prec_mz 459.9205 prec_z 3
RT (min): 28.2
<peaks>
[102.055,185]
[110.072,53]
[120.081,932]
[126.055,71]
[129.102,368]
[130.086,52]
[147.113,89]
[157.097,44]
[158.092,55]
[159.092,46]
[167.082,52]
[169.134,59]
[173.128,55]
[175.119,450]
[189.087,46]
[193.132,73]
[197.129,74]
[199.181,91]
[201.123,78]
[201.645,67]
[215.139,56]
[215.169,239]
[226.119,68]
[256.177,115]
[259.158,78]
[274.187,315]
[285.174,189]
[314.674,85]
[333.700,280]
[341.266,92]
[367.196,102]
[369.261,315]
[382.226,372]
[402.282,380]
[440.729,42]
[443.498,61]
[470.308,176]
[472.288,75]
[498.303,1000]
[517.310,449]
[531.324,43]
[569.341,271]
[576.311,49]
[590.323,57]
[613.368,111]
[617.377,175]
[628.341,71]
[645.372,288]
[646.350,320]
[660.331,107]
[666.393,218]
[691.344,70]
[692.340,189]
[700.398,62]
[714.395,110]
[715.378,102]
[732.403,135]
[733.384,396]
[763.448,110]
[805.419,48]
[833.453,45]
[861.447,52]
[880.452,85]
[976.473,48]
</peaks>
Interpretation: RVIEFSEDKVR [firm]
Intensity explained: 64%; Bond coverage: 9 of 10; Species: Homo sapiens; Neutral mass: 1376.740 Da; Order not fixed by the main ion series: R1-V2
Matched peaks: 102.055 (immonium E); 120.081 (b2-NH3++); 158.092 (y1-NH3+); 175.119 (y1+); 193.132 (y3-NH3++); 201.645 (y3++); 256.177 (b2+); 259.158 (y4++); 274.187 (y2+); 314.674 (b5-NH3++); 341.266 (a3+); 367.196 (y6++); 369.261 (b3+); 402.282 (y3+); 440.729 (y7++); 470.308 (a4+); 498.303 (b4+); 517.310 (y4+); 617.377 (a5+); 628.341 (b5-NH3+); 645.372 (b5+); 646.350 (y5+); 714.395 (b6-H2O+); 715.378 (b6-NH3+); 732.403 (b6+); 733.384 (y6+); 833.453 (a7+); 861.447 (b7+); 880.452 (y7+); 976.473 (b8+)

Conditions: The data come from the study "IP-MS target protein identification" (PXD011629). The sample: material: SDS-PAGE gel band of immunoprecipitate; treatment: immunoprecipitation with monoclonal antibody; extract: antibody pull-down, in-gel digest. enzyme=trypsin. Fragmentation mode: HCD.